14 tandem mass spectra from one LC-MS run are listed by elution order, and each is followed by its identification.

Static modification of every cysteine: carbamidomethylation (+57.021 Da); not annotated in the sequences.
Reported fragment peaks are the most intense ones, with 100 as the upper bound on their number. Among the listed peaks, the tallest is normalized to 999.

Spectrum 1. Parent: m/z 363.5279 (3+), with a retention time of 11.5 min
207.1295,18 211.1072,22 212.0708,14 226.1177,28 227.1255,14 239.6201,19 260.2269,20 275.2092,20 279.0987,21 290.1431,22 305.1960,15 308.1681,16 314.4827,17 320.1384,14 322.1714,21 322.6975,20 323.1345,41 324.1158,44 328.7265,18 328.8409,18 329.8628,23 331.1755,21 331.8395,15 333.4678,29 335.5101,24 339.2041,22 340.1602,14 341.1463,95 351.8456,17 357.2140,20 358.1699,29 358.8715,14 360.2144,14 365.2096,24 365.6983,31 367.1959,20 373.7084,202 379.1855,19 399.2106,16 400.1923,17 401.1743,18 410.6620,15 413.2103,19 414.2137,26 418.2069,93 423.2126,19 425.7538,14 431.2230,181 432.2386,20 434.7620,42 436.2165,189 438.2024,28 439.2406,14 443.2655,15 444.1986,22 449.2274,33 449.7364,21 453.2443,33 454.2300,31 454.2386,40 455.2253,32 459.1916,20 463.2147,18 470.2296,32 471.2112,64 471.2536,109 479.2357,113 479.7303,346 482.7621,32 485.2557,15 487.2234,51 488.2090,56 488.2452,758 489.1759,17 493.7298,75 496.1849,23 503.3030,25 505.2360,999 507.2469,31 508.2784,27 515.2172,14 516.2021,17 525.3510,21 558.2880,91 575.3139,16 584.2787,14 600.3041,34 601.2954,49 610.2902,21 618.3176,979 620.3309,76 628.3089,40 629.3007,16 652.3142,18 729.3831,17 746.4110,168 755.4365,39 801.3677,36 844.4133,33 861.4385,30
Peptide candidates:
1) INDKLSQDR | very high, 99%
Intensity explained: 68% | Bond coverage: 7 of 8
What each peak is: b2-NH3+ (211.1072), b4-H2O++ (227.1255), y2+ (290.1431), internal DKL (357.2140), internal NDK (358.1699), y6++ (373.7084), y3-H2O+ (400.1923), y3-NH3+ (401.1743), y3+ (418.2069), y7++ (431.2230), b4-H2O+ (453.2443), b4-NH3+ (454.2300), b4+ (471.2536), y8-H2O++ (479.2357), y8-NH3++ (479.7303), y4-H2O+ (487.2234), y4-NH3+ (488.2090), y8++ (488.2452), y4+ (505.2360), y5-H2O+ (600.3041), y5-NH3+ (601.2954), y5+ (618.3176), y6-NH3+ (729.3831), y6+ (746.4110), y7-NH3+ (844.4133), y7+ (861.4385)

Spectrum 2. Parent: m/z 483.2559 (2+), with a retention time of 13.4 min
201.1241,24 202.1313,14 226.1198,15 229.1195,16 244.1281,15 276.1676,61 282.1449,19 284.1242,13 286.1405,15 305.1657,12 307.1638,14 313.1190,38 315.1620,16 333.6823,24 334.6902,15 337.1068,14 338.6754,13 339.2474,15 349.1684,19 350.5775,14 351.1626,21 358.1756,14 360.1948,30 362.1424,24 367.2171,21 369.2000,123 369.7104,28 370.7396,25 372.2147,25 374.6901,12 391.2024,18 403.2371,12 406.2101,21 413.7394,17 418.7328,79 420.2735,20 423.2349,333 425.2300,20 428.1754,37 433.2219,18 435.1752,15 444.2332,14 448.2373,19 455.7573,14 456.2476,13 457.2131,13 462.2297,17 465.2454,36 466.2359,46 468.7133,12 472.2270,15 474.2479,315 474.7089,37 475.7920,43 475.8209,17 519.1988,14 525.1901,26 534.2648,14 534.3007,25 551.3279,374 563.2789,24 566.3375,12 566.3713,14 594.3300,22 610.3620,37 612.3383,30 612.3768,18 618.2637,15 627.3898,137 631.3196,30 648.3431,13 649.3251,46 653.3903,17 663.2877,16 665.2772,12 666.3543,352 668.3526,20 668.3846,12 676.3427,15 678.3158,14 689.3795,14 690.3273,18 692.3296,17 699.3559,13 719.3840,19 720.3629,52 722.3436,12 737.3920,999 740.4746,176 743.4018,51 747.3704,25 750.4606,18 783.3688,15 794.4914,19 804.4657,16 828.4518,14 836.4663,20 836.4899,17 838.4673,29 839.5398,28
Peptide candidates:
1) EVADKFTR | very high, 99%
Intensity explained: 62% | Bond coverage: 6 of 7
What each peak is: a2+ (201.1241), b2+ (229.1195), internal DK (244.1281), y2+ (276.1676), b3-H2O+ (282.1449), internal VAD (286.1405), y5++ (333.6823), y6-H2O++ (360.1948), y6++ (369.2000), y3-NH3+ (406.2101), y7++ (418.7328), y3+ (423.2349), precursor-H2O++ (474.2479), y4-NH3+ (534.3007), y4+ (551.3279), y5-H2O+ (648.3431), y5-NH3+ (649.3251), y5+ (666.3543), y6-H2O+ (719.3840), y6-NH3+ (720.3629), y6+ (737.3920), y7+ (836.4663)

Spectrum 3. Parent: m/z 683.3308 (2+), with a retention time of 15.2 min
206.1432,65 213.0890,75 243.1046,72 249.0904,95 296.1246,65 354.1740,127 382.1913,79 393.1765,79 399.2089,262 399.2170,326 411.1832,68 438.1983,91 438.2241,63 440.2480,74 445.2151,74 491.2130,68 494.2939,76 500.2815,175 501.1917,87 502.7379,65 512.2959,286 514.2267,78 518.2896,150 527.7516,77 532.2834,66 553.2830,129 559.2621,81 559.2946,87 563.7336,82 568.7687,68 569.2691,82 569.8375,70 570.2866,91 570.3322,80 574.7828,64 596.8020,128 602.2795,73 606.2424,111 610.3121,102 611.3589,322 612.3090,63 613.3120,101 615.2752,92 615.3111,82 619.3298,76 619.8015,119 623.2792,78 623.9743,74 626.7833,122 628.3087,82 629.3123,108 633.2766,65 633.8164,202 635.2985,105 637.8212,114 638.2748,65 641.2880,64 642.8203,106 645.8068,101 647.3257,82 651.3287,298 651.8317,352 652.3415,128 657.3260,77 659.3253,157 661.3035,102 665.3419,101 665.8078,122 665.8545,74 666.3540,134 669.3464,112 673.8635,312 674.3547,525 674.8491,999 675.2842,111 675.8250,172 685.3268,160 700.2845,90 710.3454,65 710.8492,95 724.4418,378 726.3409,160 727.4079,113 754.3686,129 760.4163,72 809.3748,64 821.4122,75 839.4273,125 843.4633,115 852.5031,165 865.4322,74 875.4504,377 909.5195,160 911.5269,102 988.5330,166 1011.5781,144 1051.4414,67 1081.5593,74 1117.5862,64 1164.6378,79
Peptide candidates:
1) M[+15.9949]TEIDIEKENK | high, 90%
Intensity explained: 16% | Bond coverage: 6 of 10
What each peak is: b2+ (249.0904), y7++ (438.2241), b4+ (491.2130), y4-H2O+ (500.2815), y4+ (518.2896), y9++ (559.2946), b5+ (606.2424), y5+ (647.3257), precursor-CH4SO++ (651.3287), precursor-CH4SO++ isotope (651.8317), y6+ (760.4163), y7+ (875.4504), y8+ (988.5330), y9+ (1117.5862)

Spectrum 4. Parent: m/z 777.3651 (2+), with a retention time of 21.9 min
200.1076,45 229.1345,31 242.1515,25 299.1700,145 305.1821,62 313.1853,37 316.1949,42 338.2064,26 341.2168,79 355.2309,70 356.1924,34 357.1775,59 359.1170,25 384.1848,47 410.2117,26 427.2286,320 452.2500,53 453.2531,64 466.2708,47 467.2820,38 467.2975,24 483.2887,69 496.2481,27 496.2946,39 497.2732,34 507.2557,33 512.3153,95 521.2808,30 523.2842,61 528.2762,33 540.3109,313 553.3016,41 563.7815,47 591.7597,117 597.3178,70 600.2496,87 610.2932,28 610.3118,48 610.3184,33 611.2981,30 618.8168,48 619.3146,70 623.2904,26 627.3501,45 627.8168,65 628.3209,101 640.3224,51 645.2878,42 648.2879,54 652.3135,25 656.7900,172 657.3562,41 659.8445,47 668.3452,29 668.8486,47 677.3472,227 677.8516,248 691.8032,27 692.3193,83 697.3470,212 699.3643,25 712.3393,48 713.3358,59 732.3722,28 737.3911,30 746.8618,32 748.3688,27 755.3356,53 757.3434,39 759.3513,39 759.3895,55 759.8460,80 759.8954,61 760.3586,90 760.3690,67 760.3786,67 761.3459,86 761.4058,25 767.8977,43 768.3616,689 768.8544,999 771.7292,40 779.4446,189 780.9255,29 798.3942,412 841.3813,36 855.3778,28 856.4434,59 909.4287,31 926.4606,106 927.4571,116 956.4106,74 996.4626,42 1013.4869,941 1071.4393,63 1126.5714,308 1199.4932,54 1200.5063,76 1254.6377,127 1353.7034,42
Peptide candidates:
1) QLLQDDEDMYKR | very high, 99%
Intensity explained: 29% | Bond coverage: 8 of 11
What each peak is: b2+ (242.1515), b3-NH3+ (338.2064), b3+ (355.2309), internal LQD (357.1775), internal QDD (359.1170), y3+ (466.2708), b4+ (483.2887), y4+ (597.3178), y9++ (600.2496), y10++ (656.7900), y5+ (712.3393), b6+ (713.3358), precursor-H2O++ (768.3616), precursor-NH3++ (768.8544), y6+ (841.3813), y7+ (956.4106), y8+ (1071.4393), y9+ (1199.4932), y9+ isotope (1200.5063)

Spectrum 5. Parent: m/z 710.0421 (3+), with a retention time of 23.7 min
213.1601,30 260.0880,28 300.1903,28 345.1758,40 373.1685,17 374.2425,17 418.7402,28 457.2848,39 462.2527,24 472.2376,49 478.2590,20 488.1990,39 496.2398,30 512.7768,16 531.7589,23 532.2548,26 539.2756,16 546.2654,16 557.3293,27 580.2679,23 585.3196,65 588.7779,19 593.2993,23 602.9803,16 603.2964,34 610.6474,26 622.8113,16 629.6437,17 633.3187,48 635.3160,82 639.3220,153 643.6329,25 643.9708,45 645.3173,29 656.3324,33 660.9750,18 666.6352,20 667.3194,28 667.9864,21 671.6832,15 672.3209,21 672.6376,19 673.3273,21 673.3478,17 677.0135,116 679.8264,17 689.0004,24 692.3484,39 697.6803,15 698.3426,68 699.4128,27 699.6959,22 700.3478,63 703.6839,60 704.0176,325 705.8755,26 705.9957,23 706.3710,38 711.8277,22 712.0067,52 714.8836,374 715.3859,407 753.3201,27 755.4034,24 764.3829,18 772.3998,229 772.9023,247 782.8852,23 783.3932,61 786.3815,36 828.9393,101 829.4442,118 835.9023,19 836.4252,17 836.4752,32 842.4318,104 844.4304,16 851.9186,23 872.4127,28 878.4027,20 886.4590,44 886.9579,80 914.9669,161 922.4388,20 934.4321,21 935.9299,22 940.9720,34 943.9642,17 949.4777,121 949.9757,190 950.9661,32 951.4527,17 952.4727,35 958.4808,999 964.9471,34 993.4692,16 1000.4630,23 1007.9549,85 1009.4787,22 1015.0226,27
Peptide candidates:
1) VISGDIDPTSGHIHLEPGKR | very high, 99%
Intensity explained: 63% | Bond coverage: 10 of 19
What each peak is: b2+ (213.1601), internal SGD (260.0880), b3+ (300.1903), internal ISGD (373.1685), y7++ (418.7402), y4+ (457.2848), b5+ (472.2376), a6+ (557.3293), b6+ (585.3196), internal PTSGHI (593.2993), y18+++ (639.3220), y19+++ (677.0135), y6+ (699.4128), b7+ (700.3478), y13-H2O++ (705.8755), y13-NH3++ (706.3710), y13++ (714.8836), y13++ isotope (715.3859), y14++ (772.3998), y14++ isotope (772.9023), y15++ (828.9393), y15++ isotope (829.4442), b16++ (836.4252), y7+ (836.4752), y16++ (886.4590), y16++ isotope (886.9579), y17++ (914.9669), y18-H2O++ (949.4777), y18-NH3++ (949.9757), y18++ (958.4808), y19++ (1015.0226)
Probable second peptide in the scan: INPHVMAGGNANISVGHIDSK, 3+, precursor 711.03. Ions: y4+ (462.2527), y6+ (656.3324), b6+ (692.3484), y7+ (755.4034), y8+ (842.4318)

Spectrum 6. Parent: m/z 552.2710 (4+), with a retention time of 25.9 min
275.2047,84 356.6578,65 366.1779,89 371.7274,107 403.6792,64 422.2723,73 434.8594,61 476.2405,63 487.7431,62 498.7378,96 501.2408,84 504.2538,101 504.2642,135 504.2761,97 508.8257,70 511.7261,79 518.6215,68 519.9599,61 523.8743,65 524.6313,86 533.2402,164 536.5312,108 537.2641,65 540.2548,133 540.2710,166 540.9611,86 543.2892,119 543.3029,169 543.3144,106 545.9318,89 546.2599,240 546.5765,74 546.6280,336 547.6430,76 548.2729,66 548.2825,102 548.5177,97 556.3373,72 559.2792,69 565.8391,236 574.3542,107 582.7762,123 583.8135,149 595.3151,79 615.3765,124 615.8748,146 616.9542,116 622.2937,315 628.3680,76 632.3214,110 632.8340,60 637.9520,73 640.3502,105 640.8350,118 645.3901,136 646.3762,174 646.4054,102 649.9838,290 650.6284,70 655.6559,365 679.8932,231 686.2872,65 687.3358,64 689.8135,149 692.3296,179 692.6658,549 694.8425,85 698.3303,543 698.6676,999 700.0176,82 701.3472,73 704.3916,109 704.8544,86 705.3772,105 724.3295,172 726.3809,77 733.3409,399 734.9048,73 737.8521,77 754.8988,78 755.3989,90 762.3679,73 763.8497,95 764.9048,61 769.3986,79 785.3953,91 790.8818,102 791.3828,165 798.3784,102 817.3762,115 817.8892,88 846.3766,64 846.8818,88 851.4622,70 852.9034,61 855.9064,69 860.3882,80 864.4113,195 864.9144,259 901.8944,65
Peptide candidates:
1) IEVHFGDENGEKFSLNDKK | high, 90%
Intensity explained: 25% | Bond coverage: 11 of 18
What each peak is: y2+ (275.2047), y4+ (504.2761), y16+++ (622.2937), b18+++ (687.3358), y18+++ (698.3303), y18+++ isotope (698.6676), y6+ (704.3916), y12++ (704.8544), y13++ (762.3679), y14++ (790.8818), y14++ isotope (791.3828), b7+ (798.3784), y7+ (851.4622), y15-NH3++ (855.9064), y15++ (864.4113), y15++ isotope (864.9144)

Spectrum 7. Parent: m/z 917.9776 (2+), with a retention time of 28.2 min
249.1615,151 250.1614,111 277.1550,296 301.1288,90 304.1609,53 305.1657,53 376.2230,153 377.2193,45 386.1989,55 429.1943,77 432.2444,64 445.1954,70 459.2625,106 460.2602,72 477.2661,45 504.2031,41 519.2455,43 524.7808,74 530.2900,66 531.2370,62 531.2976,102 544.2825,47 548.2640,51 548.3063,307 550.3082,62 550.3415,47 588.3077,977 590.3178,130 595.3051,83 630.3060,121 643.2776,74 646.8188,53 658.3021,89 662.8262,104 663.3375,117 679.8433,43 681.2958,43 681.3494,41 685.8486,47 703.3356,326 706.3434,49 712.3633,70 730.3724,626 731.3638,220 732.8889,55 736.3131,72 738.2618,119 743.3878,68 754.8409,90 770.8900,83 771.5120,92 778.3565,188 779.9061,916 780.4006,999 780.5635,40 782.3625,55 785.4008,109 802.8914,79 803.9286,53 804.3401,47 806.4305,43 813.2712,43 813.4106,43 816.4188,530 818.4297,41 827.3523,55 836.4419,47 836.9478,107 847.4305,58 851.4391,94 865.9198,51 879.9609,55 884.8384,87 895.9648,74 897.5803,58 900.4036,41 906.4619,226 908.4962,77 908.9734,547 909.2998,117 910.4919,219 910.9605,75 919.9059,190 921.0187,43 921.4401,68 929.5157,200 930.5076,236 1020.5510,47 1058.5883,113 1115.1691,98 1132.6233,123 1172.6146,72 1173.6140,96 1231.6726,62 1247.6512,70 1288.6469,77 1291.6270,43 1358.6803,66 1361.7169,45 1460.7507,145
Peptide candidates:
1) YIVTADDKLIDGQVER | very high, 99%
Intensity explained: 58% | Bond coverage: 13 of 15
What each peak is: a2+ (249.1615), b2+ (277.1550), y2+ (304.1609), b3+ (376.2230), y3-NH3+ (386.1989), b4-H2O+ (459.2625), b4+ (477.2661), b5-H2O+ (530.2900), y4+ (531.2976), b5+ (548.3063), y5+ (588.3077), b6+ (663.3375), y12++ (679.8433), y6+ (703.3356), y13++ (730.3724), y14-H2O++ (770.8900), b7+ (778.3565), y14++ (779.9061), y14++ isotope (780.4006), y7+ (816.4188), y15++ (836.4419), b8+ (906.4619), precursor-H2O++ (908.9734), y8+ (929.5157), b10+ (1132.6233), y10+ (1172.6146), y10+ isotope (1173.6140), b11+ (1247.6512), y12+ (1358.6803)

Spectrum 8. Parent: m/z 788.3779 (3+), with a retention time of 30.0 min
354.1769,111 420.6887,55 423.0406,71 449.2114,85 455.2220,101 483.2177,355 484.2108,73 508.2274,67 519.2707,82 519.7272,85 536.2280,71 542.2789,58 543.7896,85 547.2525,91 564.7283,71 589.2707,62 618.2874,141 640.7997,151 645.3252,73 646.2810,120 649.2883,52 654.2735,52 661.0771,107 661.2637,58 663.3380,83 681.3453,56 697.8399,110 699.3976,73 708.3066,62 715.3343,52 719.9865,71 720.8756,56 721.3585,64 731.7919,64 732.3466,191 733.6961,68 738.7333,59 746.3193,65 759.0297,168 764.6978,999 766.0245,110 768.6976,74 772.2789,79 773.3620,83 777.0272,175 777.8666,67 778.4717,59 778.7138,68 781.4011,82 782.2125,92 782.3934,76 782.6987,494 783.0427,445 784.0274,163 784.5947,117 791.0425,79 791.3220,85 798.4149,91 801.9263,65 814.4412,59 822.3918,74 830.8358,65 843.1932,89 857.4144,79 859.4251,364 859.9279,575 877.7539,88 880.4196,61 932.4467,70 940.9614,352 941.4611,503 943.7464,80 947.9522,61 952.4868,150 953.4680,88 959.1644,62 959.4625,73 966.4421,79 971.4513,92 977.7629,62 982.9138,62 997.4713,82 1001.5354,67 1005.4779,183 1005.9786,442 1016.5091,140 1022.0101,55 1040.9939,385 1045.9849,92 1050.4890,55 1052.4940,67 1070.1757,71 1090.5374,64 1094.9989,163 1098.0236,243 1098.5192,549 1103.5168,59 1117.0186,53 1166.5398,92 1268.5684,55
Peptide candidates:
1) APNAEYPNIINKNDIENYDR | very high, 99%
Intensity explained: 49% | Bond coverage: 11 of 19
What each peak is: b4+ (354.1769), a5+ (455.2220), b5+ (483.2177), y8++ (519.7272), a6+ (618.2874), y10++ (640.7997), b6+ (646.2810), b12++ (663.3380), y18+++ (732.3466), y19+++ (764.6978), b14++ (777.8666), precursor-NH3+++ (782.6987), y14++ (859.4251), y14++ isotope (859.9279), y15-NH3++ (932.4467), y15++ (940.9614), y15++ isotope (941.4611), y16++ (1005.4779), y17++ (1040.9939), b19++ (1094.9989), y18++ (1098.0236), y18++ isotope (1098.5192), y9+ (1166.5398)

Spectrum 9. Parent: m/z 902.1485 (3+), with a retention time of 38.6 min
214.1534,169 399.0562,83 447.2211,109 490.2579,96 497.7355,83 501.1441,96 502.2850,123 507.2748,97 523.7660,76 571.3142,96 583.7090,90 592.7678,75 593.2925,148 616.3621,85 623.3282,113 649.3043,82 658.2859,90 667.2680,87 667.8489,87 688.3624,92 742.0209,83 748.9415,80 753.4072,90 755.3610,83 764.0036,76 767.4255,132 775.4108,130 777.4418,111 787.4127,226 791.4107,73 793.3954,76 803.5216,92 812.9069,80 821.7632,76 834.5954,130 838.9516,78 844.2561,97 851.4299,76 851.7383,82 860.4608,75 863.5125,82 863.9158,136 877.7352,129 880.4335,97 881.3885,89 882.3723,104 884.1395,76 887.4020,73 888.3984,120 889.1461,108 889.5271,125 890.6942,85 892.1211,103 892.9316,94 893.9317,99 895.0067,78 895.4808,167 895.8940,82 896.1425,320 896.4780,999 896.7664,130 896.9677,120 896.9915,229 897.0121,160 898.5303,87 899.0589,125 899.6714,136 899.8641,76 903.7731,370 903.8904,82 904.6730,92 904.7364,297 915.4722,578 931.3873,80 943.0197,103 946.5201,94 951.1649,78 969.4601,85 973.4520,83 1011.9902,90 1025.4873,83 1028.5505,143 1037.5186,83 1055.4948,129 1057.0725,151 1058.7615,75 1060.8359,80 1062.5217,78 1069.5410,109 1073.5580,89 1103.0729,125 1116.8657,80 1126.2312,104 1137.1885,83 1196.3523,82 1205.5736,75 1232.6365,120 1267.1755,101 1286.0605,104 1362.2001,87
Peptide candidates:
1) QITSYSIDKDGKLNLIQGDIPVMR | high, 90%
Intensity explained: 29% | Bond coverage: 10 of 23
What each peak is: a2+ (214.1534), y4+ (502.2850), y10++ (571.3142), b5+ (593.2925), y13++ (748.9415), b7-H2O+ (775.4108), y14++ (777.4418), y7+ (787.4127), b7+ (793.3954), y22+++ (821.7632), b15++ (838.9516), b16++ (895.4808), precursor-H2O+++ (896.1425), precursor-NH3+++ (896.4780), y8+ (915.4722), y9+ (1028.5505)

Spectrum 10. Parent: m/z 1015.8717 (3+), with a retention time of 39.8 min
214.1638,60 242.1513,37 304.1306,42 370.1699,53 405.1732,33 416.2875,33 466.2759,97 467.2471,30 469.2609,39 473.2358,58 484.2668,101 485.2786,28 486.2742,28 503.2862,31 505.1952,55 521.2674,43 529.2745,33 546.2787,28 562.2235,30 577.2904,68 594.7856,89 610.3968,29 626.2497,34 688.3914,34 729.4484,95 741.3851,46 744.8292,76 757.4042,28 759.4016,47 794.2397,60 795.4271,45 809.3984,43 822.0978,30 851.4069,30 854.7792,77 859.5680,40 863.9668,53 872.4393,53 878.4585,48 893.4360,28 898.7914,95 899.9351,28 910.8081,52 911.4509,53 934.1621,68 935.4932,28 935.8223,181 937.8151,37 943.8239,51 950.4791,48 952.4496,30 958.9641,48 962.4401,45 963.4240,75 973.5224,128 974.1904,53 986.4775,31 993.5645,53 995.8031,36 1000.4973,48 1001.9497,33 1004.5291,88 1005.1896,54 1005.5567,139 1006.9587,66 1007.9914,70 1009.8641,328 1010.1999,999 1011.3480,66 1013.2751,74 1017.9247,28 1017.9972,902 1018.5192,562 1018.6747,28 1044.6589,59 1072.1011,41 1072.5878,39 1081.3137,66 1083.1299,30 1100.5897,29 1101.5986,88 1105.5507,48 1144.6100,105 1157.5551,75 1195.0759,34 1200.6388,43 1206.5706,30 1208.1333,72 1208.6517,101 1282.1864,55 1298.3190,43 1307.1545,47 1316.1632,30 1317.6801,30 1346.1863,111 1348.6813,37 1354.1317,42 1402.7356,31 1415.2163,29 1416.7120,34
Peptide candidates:
1) QLLEFQSGNSLIKEEVTREDIAEVVAK | high, 90%
Intensity explained: 28% | Bond coverage: 9 of 26
What each peak is: b2+ (242.1513), internal EFQ (405.1732), y4+ (416.2875), b4-NH3+ (467.2471), internal LLEF (503.2862), y7+ (729.4484), b6-H2O+ (741.3851), b6+ (759.4016), y25+++ (935.4932), b17-NH3++ (950.4791), y9+ (973.5224), precursor-H2O+++ (1009.8641), precursor-NH3+++ (1010.1999), y19++ (1072.1011), y20++ (1100.5897), y22++ (1208.1333), b23-NH3++ (1307.1545), y24++ (1346.1863), y25++ (1402.7356)

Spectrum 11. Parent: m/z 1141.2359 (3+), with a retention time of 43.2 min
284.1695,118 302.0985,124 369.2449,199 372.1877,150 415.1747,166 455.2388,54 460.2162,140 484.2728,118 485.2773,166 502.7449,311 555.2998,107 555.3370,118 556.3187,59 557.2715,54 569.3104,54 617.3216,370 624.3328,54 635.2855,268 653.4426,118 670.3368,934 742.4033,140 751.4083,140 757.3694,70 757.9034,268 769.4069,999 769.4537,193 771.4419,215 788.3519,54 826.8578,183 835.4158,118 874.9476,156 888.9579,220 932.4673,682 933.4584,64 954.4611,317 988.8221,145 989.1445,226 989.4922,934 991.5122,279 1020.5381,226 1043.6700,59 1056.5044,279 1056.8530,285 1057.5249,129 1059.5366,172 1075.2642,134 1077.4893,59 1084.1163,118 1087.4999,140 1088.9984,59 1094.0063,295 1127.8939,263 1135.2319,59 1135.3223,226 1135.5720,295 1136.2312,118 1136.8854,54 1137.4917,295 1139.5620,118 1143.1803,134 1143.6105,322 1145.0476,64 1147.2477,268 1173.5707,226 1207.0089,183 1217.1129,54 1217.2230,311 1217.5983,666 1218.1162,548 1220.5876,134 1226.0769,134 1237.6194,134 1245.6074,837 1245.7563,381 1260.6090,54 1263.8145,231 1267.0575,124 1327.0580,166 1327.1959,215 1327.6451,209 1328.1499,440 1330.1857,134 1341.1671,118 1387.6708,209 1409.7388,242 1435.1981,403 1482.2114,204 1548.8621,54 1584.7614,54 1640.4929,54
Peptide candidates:
1) VGVLDADVYGPSMPIMFDVENEKPVSITVDGK | high, 90%
Intensity explained: 32% | Bond coverage: 11 of 31
What each peak is: internal DAD (302.0985), b4+ (369.2449), internal NEK (372.1877), b5+ (484.2728), b7+ (670.3368), y14++ (757.9034), b8+ (769.4069), y16++ (888.9579), b9+ (932.4673), y17++ (954.4611), b10+ (989.4922), y19++ (1059.5366), precursor-H2O+++ (1135.2319), b12+ (1173.5707), y22++ (1217.1129), y23++ (1245.6074)

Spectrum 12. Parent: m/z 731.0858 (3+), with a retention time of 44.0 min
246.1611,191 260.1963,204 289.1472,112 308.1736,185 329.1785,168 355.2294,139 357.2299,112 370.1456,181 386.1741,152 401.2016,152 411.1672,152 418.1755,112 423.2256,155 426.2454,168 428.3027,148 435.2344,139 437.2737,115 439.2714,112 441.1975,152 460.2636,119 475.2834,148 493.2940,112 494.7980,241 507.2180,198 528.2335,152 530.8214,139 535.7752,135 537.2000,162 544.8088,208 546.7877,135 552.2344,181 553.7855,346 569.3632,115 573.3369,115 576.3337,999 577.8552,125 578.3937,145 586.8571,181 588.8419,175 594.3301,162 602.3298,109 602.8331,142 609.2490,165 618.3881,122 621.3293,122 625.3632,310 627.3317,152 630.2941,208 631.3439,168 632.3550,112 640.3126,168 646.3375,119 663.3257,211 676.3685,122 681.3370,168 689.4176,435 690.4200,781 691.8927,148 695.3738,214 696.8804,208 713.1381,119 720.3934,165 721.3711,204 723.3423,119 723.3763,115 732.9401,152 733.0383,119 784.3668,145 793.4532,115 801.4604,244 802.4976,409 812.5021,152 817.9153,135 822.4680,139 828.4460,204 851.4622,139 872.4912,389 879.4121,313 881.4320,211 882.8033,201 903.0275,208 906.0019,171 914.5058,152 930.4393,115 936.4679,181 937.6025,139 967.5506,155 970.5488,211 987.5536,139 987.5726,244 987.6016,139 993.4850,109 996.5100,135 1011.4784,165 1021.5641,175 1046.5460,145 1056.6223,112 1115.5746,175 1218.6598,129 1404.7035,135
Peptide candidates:
1) GETVLIHAVAGGVGQILTQISK | high, 90%
Intensity explained: 17% | Bond coverage: 7 of 21
What each peak is: y4+ (475.2834), y5+ (576.3337), b13++ (602.8331), b14++ (631.3439), y6+ (689.4176), b15++ (695.3738), y7+ (802.4976), y18++ (903.0275), y9-NH3+ (970.5488), y9+ (987.5726)

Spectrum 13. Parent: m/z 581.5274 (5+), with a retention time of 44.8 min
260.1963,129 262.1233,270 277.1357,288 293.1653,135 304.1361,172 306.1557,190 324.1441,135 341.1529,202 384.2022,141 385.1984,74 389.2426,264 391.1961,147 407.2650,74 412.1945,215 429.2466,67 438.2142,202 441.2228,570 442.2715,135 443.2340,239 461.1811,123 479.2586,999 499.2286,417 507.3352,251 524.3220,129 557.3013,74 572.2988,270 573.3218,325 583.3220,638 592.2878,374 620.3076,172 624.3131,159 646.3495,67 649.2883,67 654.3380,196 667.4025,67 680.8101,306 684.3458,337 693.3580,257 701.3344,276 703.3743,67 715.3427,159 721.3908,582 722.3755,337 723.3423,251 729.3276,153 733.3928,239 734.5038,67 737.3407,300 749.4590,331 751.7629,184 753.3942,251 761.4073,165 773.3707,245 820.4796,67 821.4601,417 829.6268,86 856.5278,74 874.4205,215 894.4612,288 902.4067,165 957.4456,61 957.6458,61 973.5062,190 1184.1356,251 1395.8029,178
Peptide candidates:
1) IPNTGHLPHIESFDQFIKPLIVFLK | high, 90%
Intensity explained: 7% | Bond coverage: 6 of 24
What each peak is: y2+ (260.1963), y3+ (407.2650), b6+ (620.3076), b13++ (722.3755), b7+ (733.3928), y8+ (957.6458)

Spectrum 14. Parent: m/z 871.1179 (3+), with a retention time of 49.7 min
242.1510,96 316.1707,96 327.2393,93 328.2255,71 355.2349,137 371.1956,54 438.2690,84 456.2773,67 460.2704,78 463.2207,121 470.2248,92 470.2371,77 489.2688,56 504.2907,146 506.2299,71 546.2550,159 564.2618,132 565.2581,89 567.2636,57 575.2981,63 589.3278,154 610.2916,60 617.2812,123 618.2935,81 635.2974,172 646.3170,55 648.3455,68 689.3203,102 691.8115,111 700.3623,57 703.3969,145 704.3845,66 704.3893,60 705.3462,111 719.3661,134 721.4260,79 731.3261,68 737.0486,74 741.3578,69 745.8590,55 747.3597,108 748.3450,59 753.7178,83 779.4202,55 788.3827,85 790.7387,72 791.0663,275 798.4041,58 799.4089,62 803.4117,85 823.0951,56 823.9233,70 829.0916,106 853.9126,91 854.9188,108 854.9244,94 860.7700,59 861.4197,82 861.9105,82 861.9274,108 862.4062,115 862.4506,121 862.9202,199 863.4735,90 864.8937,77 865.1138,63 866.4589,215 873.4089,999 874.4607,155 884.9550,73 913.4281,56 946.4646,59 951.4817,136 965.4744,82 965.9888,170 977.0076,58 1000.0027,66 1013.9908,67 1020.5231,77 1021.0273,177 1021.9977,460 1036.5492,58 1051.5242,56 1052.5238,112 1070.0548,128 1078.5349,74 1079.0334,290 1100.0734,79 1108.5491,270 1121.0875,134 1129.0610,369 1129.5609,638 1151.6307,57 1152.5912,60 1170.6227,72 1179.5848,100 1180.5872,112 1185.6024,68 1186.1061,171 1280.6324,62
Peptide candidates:
1) GAIITLNCETDFVGKNEAFVTLAK | high, 90%
Intensity explained: 23% | Bond coverage: 6 of 23
What each peak is: b3+ (242.1510), a4+ (327.2393), b4+ (355.2349), b5-H2O+ (438.2690), b5+ (456.2773), y11++ (589.3278), y13-H2O++ (703.3969), y21+++ (790.7387), precursor-H2O+++ (865.1138), y16++ (884.9550), y18++ (1021.9977), y19++ (1078.5349), y20++ (1129.0610), y20++ isotope (1129.5609), y21++ (1185.6024), y21++ isotope (1186.1061)
Probable second peptide in the scan: FSVETAGTFDLDAELK, 2+, precursor 871.93. Ions: b4+ (463.2207), b5+ (564.2618), y7+ (803.4117), y9+ (1051.5242), y10+ (1108.5491), y11+ (1179.5848), y12+ (1280.6324)

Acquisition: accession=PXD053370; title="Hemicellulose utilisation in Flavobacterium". Sample origin: Flavobacterium sp. F52. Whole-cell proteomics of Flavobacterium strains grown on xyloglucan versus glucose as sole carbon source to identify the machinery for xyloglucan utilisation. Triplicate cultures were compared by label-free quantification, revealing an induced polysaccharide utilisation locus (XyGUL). Sample conditions: strain: DSM2064 (UW101); material: whole cells; medium: minimal A medium with glucose. The sample was digested using trypsin. Which instrument? Orbitrap Fusion.